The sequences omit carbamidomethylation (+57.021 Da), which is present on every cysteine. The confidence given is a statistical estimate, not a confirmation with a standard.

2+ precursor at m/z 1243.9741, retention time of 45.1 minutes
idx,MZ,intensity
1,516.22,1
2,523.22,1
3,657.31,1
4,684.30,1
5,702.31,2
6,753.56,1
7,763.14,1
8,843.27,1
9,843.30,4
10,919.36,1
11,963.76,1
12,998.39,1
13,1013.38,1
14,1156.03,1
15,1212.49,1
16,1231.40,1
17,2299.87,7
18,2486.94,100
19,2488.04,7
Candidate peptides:
#1 TSPTEWGCCPSPNAVCCNDM(ox)K	0.90
Chemical formula: C98H151N29O37S5
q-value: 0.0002
From protein: Granulin a (grna, A0A8C9Y2V5)
Order not fixed by the main ion series: T1-W6, G7-C8, C9-N13, A14-V15, N18-K21
What each peak is: 2486.94: prec, 702.31: b6, 523.22: y4, 843.27: y6, 919.36: b8, 1013.38: y8, 684.30: b6-H2O

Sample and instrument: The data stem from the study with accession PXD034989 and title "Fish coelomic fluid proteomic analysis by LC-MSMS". Proteolytic enzyme: trypsin. Spectra were acquired on timsTOF Pro.